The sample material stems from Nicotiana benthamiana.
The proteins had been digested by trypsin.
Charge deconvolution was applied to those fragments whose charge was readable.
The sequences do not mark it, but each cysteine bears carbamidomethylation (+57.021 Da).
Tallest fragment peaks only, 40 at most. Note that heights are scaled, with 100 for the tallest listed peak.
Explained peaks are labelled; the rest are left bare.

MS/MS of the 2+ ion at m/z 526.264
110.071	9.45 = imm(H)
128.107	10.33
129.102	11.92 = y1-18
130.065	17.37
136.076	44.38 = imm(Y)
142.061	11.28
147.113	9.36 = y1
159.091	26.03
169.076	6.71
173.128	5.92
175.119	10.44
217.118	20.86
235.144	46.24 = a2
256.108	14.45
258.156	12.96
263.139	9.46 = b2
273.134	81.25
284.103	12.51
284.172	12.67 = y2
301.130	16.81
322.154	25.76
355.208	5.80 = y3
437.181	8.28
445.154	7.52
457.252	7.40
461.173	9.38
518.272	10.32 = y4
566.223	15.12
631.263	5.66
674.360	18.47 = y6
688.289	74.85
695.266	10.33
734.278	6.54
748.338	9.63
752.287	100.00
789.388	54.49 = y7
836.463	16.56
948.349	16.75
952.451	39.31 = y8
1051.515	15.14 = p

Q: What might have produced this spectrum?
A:
1. VYDGVYAHK	very high, 99%

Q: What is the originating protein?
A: Transcription elongation factor spt6 (LOC104249461, A0A1U7YJD0, Nicotiana sylvestris), residues 1306 to 1314 (not unique: other genes encoding it, 3).

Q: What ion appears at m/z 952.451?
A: The signal at m/z 952.451 is annotated y8: the last 8 residues (YDGVYAHK), charge 1+.